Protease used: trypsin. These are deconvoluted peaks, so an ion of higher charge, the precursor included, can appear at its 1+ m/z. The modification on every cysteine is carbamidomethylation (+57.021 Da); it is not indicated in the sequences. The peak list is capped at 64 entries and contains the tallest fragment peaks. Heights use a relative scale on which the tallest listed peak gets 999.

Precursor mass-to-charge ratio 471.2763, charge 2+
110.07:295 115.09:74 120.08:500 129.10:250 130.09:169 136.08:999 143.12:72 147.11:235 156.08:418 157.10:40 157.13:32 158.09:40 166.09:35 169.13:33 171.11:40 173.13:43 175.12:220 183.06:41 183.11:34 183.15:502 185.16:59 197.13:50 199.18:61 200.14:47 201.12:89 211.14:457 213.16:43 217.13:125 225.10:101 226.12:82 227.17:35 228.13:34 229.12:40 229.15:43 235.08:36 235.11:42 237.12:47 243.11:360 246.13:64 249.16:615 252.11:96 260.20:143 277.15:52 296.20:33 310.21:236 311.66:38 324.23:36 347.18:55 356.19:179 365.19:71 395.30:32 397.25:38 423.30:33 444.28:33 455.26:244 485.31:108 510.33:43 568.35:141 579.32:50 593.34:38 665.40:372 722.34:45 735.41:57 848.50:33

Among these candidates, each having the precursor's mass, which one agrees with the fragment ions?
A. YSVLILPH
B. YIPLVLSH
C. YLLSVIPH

B = YIPLVLSH. Matched b and y ions by option: 1 for A, 8 for B and 3 for C.

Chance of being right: 0.99
Fragment matches: 156.08 is y1; 243.11 is y2; 356.19 is y3; 455.26 is y4; 228.13 is y4²⁺; 568.35 is y5; 665.40 is y6; 277.15 is b2; 225.10 is y2-H2O; 249.16 is a2; 173.13 is internal-LS-CO; 183.11 is internal-LS-H2O; 183.15 is internal-IP-CO; 185.16 is internal-LV-CO; 201.12 is internal-LS; 211.14 is internal-IP; 213.16 is internal-LV; 310.21 is internal-PLV; 324.23 is internal-IPL; 510.33 is internal-PLVLS; 110.07 is imm(H); 136.08 is imm(Y)